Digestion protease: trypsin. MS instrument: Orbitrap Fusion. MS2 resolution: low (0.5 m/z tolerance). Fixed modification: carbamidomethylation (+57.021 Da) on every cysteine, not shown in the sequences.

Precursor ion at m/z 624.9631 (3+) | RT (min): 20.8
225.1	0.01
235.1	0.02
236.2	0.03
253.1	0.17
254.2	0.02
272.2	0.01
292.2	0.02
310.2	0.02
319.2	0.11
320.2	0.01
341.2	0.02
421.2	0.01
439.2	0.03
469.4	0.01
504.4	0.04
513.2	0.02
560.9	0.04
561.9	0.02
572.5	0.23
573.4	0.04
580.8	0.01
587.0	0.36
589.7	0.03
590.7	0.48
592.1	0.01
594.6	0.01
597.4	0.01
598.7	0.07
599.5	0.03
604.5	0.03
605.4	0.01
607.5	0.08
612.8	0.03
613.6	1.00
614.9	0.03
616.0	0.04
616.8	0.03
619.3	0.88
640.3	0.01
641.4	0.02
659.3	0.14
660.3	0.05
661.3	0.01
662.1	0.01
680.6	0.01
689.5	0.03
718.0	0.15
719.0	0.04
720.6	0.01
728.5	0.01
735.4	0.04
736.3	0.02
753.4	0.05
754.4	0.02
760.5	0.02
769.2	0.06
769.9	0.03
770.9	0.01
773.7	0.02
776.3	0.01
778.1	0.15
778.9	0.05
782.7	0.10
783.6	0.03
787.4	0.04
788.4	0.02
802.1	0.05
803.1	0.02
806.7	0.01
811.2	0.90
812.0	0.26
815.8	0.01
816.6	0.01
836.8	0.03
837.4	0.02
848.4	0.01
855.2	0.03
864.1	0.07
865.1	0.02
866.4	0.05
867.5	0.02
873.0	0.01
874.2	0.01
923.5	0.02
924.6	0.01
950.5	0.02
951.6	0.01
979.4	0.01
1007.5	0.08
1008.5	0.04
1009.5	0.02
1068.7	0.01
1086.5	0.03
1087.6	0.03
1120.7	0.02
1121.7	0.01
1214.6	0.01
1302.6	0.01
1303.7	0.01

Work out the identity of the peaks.
235.1: b(2)-H2O; 253.1: b(2); 319.2: y(3); 439.2: b(4); 504.4: y(9)²⁺; 560.9: y(10)²⁺; 587.0: y(17)³⁺; 619.3: p-H2O³⁺; 659.3: y(6); 660.3: y(6) isotope; 689.5: y(13)²⁺; 718.0: y(14)²⁺; 735.4: b(8)-H2O; 736.3: b(8)-H2O isotope; 753.4: b(8); 754.4: b(8) isotope; 778.1: b(15)²⁺; 782.7: y(15)²⁺; 787.4: y(7); 788.4: y(7) isotope; 811.2: y(16)²⁺; 864.1: b(17)²⁺; 866.4: b(9); 867.5: b(9) isotope; 923.5: b(10); 924.6: b(10) isotope; 950.5: y(8); 951.6: y(8) isotope; 1007.5: y(9); 1008.5: y(9) isotope; 1086.5: b(11); 1087.6: b(11) isotope

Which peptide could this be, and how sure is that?
  DHGEGGSIIGYKPQDGDK: confident

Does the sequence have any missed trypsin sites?
Count: 0.